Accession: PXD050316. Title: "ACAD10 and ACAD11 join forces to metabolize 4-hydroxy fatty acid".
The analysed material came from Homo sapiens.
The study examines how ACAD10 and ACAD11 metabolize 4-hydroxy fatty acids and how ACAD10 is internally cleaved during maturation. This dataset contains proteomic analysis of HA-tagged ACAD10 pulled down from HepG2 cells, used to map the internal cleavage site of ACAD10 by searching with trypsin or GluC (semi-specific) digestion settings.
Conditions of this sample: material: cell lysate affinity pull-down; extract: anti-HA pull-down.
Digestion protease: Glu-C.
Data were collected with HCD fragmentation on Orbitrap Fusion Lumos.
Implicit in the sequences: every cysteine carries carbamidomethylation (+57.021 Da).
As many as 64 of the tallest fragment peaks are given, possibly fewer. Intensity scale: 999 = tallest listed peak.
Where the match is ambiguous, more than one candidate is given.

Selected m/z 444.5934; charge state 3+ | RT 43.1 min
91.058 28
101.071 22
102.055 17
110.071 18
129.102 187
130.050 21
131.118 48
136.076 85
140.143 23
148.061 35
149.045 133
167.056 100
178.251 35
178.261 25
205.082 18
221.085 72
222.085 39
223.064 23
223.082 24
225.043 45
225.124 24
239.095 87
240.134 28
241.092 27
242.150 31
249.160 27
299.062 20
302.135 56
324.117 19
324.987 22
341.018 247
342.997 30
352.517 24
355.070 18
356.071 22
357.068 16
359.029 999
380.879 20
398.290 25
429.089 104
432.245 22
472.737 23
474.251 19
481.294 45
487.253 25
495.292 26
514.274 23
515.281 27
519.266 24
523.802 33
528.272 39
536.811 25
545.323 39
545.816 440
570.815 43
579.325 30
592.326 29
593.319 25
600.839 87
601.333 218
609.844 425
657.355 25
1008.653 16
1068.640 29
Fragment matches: none
Top hit: unassigned